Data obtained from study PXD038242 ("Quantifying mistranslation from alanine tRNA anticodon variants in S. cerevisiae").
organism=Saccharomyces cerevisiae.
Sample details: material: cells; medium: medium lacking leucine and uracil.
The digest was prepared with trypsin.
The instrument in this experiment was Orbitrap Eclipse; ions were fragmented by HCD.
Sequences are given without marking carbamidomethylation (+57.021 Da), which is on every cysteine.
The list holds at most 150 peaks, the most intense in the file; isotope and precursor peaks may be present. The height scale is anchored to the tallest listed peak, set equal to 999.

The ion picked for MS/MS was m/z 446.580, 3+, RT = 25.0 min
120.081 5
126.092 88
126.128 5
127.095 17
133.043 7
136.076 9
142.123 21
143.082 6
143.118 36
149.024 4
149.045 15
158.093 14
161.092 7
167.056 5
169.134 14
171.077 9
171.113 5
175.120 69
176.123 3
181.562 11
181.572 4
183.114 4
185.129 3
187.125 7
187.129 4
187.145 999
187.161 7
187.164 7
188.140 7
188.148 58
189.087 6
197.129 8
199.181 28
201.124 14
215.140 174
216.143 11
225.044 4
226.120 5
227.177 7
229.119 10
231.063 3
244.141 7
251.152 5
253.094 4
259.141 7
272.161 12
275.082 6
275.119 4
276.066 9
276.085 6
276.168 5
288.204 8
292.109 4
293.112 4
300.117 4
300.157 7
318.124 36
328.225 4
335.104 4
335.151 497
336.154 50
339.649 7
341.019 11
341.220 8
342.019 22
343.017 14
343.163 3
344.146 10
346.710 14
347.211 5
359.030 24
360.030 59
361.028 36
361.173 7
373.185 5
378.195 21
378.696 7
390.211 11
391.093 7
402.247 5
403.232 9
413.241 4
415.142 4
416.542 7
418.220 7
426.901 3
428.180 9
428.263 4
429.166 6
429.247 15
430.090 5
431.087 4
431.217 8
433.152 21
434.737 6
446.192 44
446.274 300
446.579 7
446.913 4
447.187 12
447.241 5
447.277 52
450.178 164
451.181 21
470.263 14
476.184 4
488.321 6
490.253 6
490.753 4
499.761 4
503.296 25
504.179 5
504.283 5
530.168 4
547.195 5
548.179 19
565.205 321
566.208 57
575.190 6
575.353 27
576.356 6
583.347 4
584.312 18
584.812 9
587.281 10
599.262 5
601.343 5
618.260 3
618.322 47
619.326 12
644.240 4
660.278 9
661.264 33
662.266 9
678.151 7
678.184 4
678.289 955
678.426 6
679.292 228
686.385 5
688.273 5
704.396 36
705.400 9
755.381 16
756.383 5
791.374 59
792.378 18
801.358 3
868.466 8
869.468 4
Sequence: K[+42.0106]K[+42.0106]ELHDLNTR (prob. 40%)
Precursor neutral mass: 1336.718 Da
Matched peaks: 175.120 = y1; 276.168 = y2; 390.211 = y3; 503.296 = y4; 618.322 = y5; 755.381 = y6; 378.195 = y6^2; 868.466 = y7; 434.737 = y7^2; 584.312 = y9^2; 341.220 = b2; 171.113 = b2^2; 470.263 = b3; 583.347 = b4; 418.220 = b6^2; 158.093 = y1-NH3; 259.141 = y2-NH3; 373.185 = y3-NH3; 490.253 = y8-H2O^2; 143.118 = a1; 446.579 = precursor^3; 126.092 = imm(K(ac)-NH3); 127.095 = imm(K(ac)-NH3) 13C; 176.123 = y1 13C; 378.696 = y6^2 13C; 446.913 = precursor^3 13C; 490.753 = y8-H2O^2 13C; 584.812 = y9^2 13C; 619.326 = y5 13C; 756.383 = y6 13C; 869.468 = y7 13C